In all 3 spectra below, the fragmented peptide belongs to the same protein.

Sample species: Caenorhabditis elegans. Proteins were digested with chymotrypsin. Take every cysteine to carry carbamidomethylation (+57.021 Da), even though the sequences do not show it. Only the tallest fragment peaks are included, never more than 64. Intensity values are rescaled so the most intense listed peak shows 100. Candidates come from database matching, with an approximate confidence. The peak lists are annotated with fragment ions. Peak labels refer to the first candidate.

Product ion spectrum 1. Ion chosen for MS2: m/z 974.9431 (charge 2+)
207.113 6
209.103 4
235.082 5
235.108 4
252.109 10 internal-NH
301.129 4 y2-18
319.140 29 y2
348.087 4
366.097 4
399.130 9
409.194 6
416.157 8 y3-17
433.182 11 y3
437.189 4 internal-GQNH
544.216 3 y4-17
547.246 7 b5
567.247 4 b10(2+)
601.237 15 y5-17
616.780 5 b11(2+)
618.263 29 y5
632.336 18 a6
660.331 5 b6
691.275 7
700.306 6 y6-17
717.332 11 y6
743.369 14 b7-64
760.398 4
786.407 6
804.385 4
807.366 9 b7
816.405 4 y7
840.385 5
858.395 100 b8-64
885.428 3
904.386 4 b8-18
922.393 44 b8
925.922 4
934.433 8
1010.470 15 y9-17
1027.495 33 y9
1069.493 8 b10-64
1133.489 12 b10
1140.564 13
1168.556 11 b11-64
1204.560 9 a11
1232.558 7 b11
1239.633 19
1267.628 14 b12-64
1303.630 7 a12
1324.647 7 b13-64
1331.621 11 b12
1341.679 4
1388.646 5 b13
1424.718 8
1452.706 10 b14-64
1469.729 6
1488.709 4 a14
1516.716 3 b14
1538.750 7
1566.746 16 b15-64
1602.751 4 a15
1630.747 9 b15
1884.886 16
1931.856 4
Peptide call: DSTSRIM[Oxidation]DPNVVGQNHY (99%)

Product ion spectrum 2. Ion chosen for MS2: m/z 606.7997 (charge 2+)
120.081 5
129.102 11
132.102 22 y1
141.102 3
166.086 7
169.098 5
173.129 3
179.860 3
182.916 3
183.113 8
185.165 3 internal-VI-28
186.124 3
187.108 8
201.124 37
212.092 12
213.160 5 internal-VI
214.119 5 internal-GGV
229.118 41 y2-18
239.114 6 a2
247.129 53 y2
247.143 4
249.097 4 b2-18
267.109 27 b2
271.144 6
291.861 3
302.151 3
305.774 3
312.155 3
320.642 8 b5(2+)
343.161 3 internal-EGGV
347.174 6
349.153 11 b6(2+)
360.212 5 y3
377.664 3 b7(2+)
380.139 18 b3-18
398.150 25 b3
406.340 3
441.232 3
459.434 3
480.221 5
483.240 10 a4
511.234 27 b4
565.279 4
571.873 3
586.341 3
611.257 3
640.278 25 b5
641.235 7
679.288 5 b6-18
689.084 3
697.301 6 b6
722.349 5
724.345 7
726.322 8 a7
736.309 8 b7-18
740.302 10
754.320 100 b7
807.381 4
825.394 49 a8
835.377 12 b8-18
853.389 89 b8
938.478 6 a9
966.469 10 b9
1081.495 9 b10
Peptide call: HEMIEGGVIDL (99%)

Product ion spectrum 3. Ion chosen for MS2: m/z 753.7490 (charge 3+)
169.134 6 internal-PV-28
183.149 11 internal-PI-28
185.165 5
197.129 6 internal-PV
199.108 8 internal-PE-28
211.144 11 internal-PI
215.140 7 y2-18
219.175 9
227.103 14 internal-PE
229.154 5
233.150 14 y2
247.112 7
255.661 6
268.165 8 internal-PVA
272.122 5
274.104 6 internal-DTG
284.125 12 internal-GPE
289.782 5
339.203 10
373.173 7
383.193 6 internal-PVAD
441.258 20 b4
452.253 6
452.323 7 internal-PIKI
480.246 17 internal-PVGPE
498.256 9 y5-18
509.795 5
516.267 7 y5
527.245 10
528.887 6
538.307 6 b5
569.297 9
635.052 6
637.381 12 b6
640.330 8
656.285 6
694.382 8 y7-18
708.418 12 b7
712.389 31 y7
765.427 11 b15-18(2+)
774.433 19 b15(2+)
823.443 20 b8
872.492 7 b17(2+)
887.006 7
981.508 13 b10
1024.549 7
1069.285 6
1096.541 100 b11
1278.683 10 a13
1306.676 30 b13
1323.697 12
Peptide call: VRGQPVADTGDPIKIPVGPETL (99%)

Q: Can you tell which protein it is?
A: ATP synthase subunit beta, mitochondrial (atp-2, P46561).

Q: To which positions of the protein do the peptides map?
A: VRGQPVADTGDPIKIPVGPETL (129-150), HEMIEGGVIDL (257-267), DSTSRIMDPNVVGQNHY (411-427).

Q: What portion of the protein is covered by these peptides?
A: covered=50; length=538 residues; coverage=9%